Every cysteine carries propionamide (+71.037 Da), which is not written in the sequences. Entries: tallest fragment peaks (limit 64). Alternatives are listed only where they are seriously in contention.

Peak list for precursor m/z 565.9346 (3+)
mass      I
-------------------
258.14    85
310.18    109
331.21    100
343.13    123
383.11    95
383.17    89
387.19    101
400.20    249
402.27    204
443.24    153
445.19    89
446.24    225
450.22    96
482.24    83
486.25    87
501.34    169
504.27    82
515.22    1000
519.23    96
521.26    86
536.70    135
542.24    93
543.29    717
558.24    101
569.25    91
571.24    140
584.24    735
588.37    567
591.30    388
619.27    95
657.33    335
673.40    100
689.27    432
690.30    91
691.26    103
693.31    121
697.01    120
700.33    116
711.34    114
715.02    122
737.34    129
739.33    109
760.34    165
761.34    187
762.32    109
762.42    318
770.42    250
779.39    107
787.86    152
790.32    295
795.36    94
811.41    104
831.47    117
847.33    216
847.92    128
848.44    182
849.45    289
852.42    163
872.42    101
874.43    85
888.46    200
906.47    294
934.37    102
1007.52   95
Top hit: RQDDCTGSCSVALAK
Assignment confidence: 99%
Modified residues: only the fixed ones
Formula: C66H114N22O26S2
Theoretical neutral mass: 1694.7716 Da
Mass error: +6.1 ppm
Intensity explained: 41%
Protein: Ankyrin-2 (ANK2, Q01484)
Assigned peaks: 383.17 (b3-NH3), 400.20 (b3), 402.27 (y4), 501.34 (y5), 504.27 (y10++), 515.22 (b4), 588.37 (y6), 689.27 (b5), 761.34 (y14-H2O++), 762.32 (a6), 762.42 (y7), 790.32 (b6), 847.33 (b7), 849.45 (y8), 888.46 (y9-H2O), 906.47 (y9), 934.37 (b8), 1007.52 (y10)

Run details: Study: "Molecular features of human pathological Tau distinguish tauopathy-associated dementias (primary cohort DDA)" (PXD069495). The material is from Homo sapiens. Recorded for this sample: material: cerebral cortex; clinical group: chronic traumatic encephalopathy; extract: sarkosyl-insoluble fraction. Enzymatic digestion was performed using trypsin. The measurements were made on timsTOF Pro.